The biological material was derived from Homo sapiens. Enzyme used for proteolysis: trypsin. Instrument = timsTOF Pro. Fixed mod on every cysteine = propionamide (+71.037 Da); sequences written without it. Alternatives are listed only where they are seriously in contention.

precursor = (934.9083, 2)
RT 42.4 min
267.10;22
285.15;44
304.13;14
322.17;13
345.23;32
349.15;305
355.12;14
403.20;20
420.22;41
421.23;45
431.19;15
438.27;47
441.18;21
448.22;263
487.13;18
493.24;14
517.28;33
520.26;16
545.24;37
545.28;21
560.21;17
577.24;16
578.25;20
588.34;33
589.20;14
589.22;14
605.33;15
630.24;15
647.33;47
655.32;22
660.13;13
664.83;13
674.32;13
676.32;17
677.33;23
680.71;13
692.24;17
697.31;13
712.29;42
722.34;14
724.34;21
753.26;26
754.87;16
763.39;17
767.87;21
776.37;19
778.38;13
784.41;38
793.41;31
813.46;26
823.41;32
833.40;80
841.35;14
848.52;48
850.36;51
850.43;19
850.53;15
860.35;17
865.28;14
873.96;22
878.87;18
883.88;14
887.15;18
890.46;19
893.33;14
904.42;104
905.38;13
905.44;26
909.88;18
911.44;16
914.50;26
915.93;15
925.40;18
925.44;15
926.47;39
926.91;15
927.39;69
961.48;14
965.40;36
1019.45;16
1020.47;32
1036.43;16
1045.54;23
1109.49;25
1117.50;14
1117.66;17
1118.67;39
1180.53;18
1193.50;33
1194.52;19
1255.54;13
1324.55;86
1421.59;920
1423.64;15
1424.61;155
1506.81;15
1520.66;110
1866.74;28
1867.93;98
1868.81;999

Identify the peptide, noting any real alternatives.
YGQVPMCDAGEQCAVR
Certainty: almost certain, 99%
Runners-up: none close

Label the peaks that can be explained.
{"parent": 1868.81, "y12": 1421.59, "b3": 349.15, "b4": 448.22, "y13": 1520.66, "y8": 904.42, "y11": 1324.55, "y7": 833.40, "b7": 850.36, "y5": 647.33, "a4": 420.22, "b8": 965.40, "y10": 1193.50, "a5": 517.28, "y3": 345.23, "b5": 545.28, "y6": 776.37, "b6": 676.32, "b9": 1036.43, "y9": 1019.45, "b4-NH3": 431.19}

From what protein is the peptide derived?
Cocaine- and amphetamine-regulated transcript protein (CARTPT, Q16568), residues 76 to 91.